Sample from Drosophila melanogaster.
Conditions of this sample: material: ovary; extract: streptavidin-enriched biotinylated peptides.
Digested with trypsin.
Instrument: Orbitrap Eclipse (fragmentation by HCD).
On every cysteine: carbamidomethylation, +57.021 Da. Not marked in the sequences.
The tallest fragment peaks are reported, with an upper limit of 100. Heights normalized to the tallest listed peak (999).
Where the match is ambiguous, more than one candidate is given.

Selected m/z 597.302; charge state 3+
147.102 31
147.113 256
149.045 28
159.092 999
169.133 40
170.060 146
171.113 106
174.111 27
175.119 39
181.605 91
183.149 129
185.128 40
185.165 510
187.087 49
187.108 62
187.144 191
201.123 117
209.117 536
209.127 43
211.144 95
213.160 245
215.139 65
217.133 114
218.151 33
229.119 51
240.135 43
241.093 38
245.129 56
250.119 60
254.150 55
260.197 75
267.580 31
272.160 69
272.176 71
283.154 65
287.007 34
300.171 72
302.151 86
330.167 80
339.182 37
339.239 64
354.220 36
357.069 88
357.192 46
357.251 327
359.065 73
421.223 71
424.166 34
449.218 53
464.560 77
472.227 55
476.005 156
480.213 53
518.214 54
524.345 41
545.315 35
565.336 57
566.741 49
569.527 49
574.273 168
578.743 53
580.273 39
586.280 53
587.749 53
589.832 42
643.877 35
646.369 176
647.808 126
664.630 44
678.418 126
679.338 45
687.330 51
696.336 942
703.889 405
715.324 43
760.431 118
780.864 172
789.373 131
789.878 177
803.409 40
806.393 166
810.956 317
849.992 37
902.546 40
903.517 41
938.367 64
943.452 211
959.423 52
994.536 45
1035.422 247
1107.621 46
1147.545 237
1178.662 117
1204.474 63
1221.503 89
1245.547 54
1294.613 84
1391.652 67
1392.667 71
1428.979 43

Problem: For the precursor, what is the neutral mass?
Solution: Multiplying (m/z − 1.00728) by 3 gives a neutral mass of 1788.884 Da.

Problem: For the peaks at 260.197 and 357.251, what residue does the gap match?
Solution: The observed gap, 97.054, agrees with the residue mass of proline (P), 97.053.

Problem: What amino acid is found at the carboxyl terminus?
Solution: It is lysine (K).

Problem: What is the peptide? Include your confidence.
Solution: VLWPFGFHCTGMPIK
Chance of being right: 99%

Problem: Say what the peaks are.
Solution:
mz,ion
147.113,y1
260.197,y2
357.251,y3
545.315,y5
646.369,y6
806.393,y7
943.452,y8
472.227,y8²⁺
1147.545,y10
574.273,y10²⁺
1294.613,y11
647.808,y11²⁺
1391.652,y12
696.336,y12²⁺
464.560,y12³⁺
789.373,y13²⁺
213.160,b2
339.239,y3-H2O
687.330,y12-H2O²⁺
780.864,y13-NH3²⁺
185.165,a2
183.149,int(PI-CO)
211.144,int(PI)
217.133,int(PF-CO)
245.129,int(PF)
272.176,int(LW-CO)
300.171,int(LW)
302.151,int(PFG)
449.218,int(PFGF)
586.280,int(PFGFH)
159.092,imm. W
789.878,y13²⁺ isotope
1392.667,y12 isotope